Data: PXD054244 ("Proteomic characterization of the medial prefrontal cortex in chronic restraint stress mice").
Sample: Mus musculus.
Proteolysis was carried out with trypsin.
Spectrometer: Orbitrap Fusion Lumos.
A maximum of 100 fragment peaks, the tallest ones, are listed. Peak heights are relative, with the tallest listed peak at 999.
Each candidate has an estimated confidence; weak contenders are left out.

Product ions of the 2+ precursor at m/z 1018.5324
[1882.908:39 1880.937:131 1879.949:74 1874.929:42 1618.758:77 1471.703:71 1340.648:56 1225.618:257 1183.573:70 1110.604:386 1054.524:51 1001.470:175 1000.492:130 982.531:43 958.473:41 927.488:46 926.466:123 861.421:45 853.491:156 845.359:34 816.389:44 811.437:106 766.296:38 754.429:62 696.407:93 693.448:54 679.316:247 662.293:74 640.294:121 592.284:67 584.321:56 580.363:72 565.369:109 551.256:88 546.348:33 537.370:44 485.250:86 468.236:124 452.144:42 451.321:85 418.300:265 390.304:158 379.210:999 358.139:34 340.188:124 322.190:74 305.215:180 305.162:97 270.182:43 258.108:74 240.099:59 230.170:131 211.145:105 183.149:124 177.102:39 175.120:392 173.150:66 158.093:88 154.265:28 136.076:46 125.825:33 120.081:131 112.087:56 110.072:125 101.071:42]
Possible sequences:
1. [TMTpro]-LFMDDQEVAVVYFR: 0.99
Molecular formula: C88[13C]7H143N19[15N]2O26S
Calculated mass: 2035.0409 Da
Error: +4.6 ppm
Bonds covered: 12 of 13
Neutral mass: 2035.050 Da
Assignments:
175.120  y1
1110.604  y9
418.300  b1
1225.618  y10
305.215  tag ion
390.304  a1
853.491  y7
120.081  imm(F)
926.466  b5
565.369  b2
811.437  b4
305.162  y2-17
696.407  b3
158.093  y1-17
485.250  y3
1618.758  y13
322.190  y2
258.108  int(QE)
1471.703  y12
1183.573  b7
754.429  y6
240.099  int(QE-18)
1340.648  y11
112.087  imm(R-17)
584.321  y4
1054.524  b6
136.076  imm(Y)
537.370  a2
982.531  y8
270.182  int(VAV)
101.071  imm(Q)